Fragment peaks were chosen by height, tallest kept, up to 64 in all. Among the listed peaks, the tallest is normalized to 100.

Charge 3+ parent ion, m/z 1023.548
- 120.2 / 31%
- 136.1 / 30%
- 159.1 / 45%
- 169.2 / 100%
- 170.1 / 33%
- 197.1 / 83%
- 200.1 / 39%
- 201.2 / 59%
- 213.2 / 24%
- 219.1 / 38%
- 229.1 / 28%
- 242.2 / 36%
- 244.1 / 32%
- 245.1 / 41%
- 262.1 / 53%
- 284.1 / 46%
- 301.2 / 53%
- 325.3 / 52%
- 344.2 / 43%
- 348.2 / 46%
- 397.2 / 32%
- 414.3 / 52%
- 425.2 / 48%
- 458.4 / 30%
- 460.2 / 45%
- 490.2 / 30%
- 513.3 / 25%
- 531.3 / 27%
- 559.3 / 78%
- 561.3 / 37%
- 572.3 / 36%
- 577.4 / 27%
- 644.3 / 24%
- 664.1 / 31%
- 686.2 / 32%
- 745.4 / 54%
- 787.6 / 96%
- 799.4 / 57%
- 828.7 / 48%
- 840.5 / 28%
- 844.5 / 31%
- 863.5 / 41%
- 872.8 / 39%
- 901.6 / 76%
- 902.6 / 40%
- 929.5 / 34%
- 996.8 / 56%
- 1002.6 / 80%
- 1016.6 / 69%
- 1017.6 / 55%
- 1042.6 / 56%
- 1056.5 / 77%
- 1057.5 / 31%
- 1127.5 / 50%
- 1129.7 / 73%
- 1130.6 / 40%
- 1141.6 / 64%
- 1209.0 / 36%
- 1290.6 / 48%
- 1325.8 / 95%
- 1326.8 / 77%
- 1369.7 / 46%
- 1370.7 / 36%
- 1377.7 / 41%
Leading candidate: SATETRPDAIVLDINM[Oxidation]PVLDGVSVVTALR
Match confidence: almost certain
Not ruled out: none close
PTMs: oxidation on M16
Calculated mass: 3067.6224 Da
Matched intensity: 41%
Bonds covered: 15 of 28
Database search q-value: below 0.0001
Species: Mycolicibacterium smegmatis
Residues the ladder does not order: S1-A2, T3-T5, R6-A9, L12-D13, I14-N15, P17-V18, S23-V24, T26-R29
Identified fragments:
159.1	b2
242.2	b3-H2O
460.2	y4
490.2	b5
559.3	y5
745.4	y7
799.4	b15^2+
840.5	b8-H2O
844.5	y8
872.8	b16^2+
901.6	y9
902.6	y9 M+1
929.5	b9
1016.6	y10
1017.6	y10 M+1
1042.6	b10
1129.7	y11
1130.6	y11 M+1
1141.6	b11
1290.6	y24^2+
1325.8	y13
1326.8	y13 M+1
1369.7	b13
1370.7	b13 M+1

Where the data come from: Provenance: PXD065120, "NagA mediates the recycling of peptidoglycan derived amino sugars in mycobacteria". The sample under study is from Mycolicibacterium smegmatis. Sample details: material: whole cells; medium: Middlebrook 7H9; time: mid-exponential phase (OD600 0.8); genotype: nagA deletion mutant. Proteins were digested with trypsin. These spectra were measured on Orbitrap Fusion. Fragment m/z values are accurate only to about 0.5.